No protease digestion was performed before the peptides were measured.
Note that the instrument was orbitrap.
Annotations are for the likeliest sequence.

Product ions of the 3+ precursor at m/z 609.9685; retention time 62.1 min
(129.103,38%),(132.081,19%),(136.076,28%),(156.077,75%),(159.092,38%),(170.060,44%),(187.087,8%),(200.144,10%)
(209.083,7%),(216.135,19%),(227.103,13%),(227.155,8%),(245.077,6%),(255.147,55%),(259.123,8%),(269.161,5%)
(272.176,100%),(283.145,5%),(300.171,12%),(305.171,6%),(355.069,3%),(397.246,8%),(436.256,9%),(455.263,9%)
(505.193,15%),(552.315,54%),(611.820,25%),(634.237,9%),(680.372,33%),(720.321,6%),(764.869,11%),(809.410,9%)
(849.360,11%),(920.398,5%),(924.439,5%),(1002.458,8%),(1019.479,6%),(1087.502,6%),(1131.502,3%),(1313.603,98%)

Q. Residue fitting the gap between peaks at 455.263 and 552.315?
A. A difference of 97.052 is observed; it matches proline (P), residue mass 97.053.

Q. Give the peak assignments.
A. y1 = 156.077; y2 = 255.147; y4 = 455.263; y5 = 552.315; y6(2+) = 305.171; y7 = 680.372; y8 = 809.410; y9 = 924.439; y10 = 1087.502; y12 = 1313.603; y14(2+) = 764.869; b2 = 300.171; b8 = 1019.479; b8-NH3 = 1002.458; b9-NH3 = 1131.502; a2 = 272.176; int. SK = 216.135; int. PE = 227.103; int. DE = 245.077; int. PSIV = 397.246; int. PEYD = 505.193; int. PEYDE = 634.237; immonium Y = 136.076; immonium W = 159.092

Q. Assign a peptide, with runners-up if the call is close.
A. WISKPEYDEAGPSIVH - 99%

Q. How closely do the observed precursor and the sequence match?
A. Since the calculated m/z is 609.9686, the error works out to -0.1 ppm.

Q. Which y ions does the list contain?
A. y1, y2, y4, y5, y6, y7, y8, y9, y10, y12 and y14.